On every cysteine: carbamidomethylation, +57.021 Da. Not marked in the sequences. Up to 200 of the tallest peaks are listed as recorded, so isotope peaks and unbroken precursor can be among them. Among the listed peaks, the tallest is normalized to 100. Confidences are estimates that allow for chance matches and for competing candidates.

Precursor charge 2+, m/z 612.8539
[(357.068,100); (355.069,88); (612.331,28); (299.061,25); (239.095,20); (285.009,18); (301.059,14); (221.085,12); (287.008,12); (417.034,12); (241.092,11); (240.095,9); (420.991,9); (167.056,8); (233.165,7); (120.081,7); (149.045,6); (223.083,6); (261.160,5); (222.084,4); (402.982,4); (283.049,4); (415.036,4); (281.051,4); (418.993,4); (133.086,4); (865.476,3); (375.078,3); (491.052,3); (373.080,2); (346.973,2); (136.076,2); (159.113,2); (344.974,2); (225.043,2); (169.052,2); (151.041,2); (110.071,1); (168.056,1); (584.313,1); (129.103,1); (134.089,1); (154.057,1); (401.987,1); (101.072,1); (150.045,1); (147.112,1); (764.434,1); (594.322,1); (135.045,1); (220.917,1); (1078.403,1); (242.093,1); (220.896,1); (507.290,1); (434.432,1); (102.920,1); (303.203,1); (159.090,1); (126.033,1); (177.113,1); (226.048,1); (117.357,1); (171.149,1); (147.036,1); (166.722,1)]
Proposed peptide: LFVTGLSGFVGK
ID confidence: weak
Precursor neutral mass: 1223.693 Da
Peak assignments:
120.08 → immonium F
129.10 → y1-H2O+
147.11 → y1+
233.17 → a2+
261.16 → b2+
303.20 → y3+
507.29 → y5+
594.32 → y6+
764.43 → y8+
865.48 → y9+

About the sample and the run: Proteolysis was carried out with trypsin. Instrument | Orbitrap Fusion. These are deconvoluted peaks, so an ion of higher charge, the precursor included, can appear at its 1+ m/z.